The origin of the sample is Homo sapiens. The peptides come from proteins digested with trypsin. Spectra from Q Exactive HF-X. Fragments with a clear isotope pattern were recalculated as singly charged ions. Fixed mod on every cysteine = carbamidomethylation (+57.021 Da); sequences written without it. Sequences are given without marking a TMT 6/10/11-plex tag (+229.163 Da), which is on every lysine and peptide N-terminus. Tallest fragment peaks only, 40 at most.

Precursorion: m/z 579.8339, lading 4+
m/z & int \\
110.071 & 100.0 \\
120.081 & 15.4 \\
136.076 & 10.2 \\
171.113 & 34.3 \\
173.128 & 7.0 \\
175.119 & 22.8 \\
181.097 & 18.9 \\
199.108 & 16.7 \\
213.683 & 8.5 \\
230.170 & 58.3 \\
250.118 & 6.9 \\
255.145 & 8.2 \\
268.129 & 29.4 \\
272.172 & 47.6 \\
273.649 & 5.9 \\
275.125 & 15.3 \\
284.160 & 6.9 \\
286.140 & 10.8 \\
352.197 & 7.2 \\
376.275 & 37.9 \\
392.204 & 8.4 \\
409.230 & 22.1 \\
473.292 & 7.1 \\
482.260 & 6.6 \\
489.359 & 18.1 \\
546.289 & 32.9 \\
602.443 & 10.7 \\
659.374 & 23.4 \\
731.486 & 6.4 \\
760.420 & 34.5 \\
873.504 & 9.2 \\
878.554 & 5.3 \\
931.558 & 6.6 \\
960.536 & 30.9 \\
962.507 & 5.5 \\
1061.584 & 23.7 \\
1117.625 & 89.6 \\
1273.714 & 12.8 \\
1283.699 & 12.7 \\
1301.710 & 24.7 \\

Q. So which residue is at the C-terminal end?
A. Residue: lysine (K).

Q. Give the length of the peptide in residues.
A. Its length is 15 residues.

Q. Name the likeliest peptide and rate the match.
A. AGSEKADPSHFELLK
P(correct): 99%

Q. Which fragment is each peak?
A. [(110.071, "immonium H"), (120.081, "immonium F"), (230.170, "cleaved tag"), (376.275, "y1"), (489.359, "y2"), (602.443, "y3"), (731.486, "y4"), (878.554, "y5"), (931.558, "b5"), (962.507, "b14-NH3 2+"), (1117.625, "b7"), (1273.714, "a9"), (1283.699, "b9-H2O"), (1301.710, "b9")]

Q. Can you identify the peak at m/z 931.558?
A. That's b5 at m/z 931.558, in other words the first 5 residues (AGSEK), charge 1+.